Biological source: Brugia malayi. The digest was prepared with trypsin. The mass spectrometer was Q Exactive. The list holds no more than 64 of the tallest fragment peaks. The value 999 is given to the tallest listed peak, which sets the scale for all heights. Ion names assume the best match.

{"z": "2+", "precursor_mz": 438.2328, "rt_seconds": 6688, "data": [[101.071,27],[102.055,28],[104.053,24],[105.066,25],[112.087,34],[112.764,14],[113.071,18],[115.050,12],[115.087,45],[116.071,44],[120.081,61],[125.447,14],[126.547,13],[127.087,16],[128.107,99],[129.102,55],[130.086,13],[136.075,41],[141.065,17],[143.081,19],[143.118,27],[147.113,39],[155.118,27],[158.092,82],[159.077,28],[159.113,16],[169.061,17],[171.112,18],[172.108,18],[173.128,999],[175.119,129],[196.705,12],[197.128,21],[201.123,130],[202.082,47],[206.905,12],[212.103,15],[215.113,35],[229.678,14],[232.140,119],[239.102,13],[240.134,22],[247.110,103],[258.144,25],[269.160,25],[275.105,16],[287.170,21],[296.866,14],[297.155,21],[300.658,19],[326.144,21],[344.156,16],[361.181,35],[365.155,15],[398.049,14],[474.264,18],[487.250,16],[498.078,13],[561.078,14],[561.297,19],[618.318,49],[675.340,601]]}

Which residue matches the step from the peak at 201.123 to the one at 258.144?
The residue mass of glycine (G) is 57.021, which matches the gap of 57.021.

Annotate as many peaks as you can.
- 173.128: a2
- 675.340: y7
- 201.123: b2
- 175.119: y1
- 232.140: y2
- 158.092: y1-NH3
- 618.318: y6
- 202.082: int GGS
- 215.113: y2-NH3
- 361.181: y3
- 112.087: immonium R-NH3
- 102.055: immonium E
- 143.118: int IG-CO
- 258.144: b3
- 240.134: b3-H2O
- 297.155: b4-H2O
- 561.297: y5
- 300.658: y6-H2O^2
- 171.112: int IG
- 474.264: y4
- 344.156: y3-NH3
- 115.050: int GG

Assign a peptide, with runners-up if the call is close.
SIGGSLEGR (prob. 0.99)

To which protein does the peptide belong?
Acetyl-CoA hydrolase/transferase C-terminal domain-containing protein (bma-acer-1.1, A0A0H5S8H0), residues 29 to 37.

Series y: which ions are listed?
y1, y2, y3, y4, y5, y6 and y7.

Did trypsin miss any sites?
No site was missed.